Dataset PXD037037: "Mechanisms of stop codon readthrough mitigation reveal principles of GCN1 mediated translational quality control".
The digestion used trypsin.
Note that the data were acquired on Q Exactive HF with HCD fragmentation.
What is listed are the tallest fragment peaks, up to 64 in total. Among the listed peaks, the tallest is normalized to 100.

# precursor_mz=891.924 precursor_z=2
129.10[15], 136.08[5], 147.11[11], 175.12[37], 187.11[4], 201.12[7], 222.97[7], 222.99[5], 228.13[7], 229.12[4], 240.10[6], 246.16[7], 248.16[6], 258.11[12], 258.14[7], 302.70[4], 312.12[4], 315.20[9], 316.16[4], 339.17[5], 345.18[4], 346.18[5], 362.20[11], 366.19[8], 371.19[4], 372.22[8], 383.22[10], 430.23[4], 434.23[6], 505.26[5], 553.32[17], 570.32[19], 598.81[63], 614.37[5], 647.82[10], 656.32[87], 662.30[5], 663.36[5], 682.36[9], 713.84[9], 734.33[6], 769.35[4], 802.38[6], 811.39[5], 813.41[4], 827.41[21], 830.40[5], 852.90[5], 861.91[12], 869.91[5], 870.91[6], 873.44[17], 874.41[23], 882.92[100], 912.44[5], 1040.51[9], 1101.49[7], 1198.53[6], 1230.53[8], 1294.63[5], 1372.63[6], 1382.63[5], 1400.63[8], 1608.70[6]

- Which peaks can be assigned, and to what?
  y1+ at 175.12; y2+ at 246.16; y3+ at 383.22; y5+ at 553.32; y6+ at 682.36; y8+ at 912.44; y9+ at 1040.51; y10++ at 598.81; y11++ at 656.32; y12++ at 713.84; y14++ at 827.41; b2+ at 258.11; b9+ at 1101.49; b10+ at 1230.53; b12+ at 1400.63; b13++ at 769.35; y3-NH3+ at 366.19; y11-NH3+ at 1294.63; y11-NH3++ at 647.82; b2-H2O+ at 240.10; b3-H2O+ at 339.17; b12-H2O+ at 1382.63; a12+ at 1372.63; prec-H2O++ at 882.92; int(QV) at 228.13

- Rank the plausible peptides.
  {"EQVDDRQTEEAVHAR": "99%"}